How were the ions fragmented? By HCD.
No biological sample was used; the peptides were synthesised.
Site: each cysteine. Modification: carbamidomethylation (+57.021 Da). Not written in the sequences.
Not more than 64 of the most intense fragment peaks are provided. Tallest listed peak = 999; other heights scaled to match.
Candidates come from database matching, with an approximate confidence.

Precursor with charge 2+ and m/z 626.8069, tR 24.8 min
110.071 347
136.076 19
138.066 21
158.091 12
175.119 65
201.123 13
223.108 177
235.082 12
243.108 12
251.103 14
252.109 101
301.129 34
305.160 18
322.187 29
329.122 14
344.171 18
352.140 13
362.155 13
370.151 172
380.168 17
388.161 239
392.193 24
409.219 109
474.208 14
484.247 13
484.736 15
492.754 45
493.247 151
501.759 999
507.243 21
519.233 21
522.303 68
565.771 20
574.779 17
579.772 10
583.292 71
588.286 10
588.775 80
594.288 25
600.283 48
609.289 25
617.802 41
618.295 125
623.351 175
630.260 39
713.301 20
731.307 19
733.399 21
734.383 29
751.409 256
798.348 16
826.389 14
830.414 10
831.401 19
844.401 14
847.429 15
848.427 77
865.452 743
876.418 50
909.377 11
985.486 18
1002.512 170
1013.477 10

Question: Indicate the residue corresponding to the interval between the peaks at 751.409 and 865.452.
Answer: With a residue mass of 114.043, asparagine (N) matches the gap of 114.043.

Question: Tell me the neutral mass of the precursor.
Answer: By the relation M = (m/z − 1.00728) × 2, M is 1251.599 Da.

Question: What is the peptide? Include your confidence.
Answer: SYHNQTISFR (very strong, 99%)

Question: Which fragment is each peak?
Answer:
y8²⁺ 501.759
y7 865.452
imm. H 110.071
y6 751.409
b3 388.161
a2 223.108
y5 623.351
b3-H2O 370.151
y8 1002.512
y8-NH3²⁺ 493.247
precursor-NH3²⁺ 618.295
y3 409.219
internal-HN 252.109
y7-NH3 848.427
y9²⁺ 583.292
y4 522.303
y1 175.119
y8-H2O²⁺ 492.754
precursor-H2O²⁺ 617.802
b5 630.260
internal-YH 301.129
y6-NH3 734.383
y2 322.187
y3-NH3 392.193
y6-H2O 733.399
b6-H2O 713.301
imm. Y 136.076
b6 731.307
y2-NH3 305.160
y8-NH3 985.486
internal-HNQ 380.168
y9-NH3²⁺ 574.779
b7 844.401
b7-H2O 826.389
b2 251.103
internal-IS 201.123
y1-NH3 158.091
internal-NQ 243.108